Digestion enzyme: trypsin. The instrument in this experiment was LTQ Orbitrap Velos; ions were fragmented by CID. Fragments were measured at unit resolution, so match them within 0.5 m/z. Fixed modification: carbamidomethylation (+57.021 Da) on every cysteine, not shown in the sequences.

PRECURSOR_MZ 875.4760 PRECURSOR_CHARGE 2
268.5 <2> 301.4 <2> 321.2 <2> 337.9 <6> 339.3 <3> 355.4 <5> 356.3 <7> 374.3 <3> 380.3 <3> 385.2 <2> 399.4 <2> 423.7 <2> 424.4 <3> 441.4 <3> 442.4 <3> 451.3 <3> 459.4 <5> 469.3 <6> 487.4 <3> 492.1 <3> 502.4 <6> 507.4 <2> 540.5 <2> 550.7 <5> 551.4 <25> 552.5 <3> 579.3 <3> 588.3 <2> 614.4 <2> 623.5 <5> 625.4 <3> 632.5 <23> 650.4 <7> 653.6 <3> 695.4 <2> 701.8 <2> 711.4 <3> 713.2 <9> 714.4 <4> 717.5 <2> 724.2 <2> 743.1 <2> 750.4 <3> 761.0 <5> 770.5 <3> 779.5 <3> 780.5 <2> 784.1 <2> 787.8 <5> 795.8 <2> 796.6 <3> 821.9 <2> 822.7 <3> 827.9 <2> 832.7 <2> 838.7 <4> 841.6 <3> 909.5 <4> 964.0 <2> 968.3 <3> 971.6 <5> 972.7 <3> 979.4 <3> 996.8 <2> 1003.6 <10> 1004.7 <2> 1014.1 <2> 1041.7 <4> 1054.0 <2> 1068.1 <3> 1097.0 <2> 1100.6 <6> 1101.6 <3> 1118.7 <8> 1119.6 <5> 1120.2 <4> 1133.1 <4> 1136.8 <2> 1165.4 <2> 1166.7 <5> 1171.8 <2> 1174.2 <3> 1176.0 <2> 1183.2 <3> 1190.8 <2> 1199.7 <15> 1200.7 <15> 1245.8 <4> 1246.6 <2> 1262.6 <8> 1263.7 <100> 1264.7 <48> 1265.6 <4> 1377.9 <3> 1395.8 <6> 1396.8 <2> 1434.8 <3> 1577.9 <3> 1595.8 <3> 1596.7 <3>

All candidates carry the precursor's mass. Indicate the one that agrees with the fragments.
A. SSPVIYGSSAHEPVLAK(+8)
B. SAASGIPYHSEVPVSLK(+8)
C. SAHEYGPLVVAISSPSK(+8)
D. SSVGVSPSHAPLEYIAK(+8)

Chosen: B (SAASGIPYHSEVPVSLK(+8)). Compare the matched b and y ions: 3 for A, 22 for B, 5 for C and 10 for D.

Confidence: 0.99
Fragment annotation: y3 = 355.4 | b5-18 = 356.3 | b5 = 374.3 | a6 = 459.4 | b6-18 = 469.3 | b6 = 487.4 | y9^2+ = 502.4 | y5 = 551.4 | y5 M+1 = 552.5 | y6-18 or y11^2+ = 632.5 | y6 = 650.4 | y13^2+ = 717.5 | y14^2+ = 761.0 | y7 = 779.5 | b10 = 971.6 | b10 M+1 = 972.7 | y9 = 1003.6 | y9 M+1 = 1004.7 | b11 = 1100.6 | b11 M+1 = 1101.6 | y10 = 1166.7 | b12 = 1199.7 | y11-18 = 1245.8 | y11 = 1263.7 | y11 M+1 = 1264.7 | b14 = 1395.8 | b14 M+1 = 1396.8 | b16-18 = 1577.9 | b16 = 1595.8 | b16 M+1 = 1596.7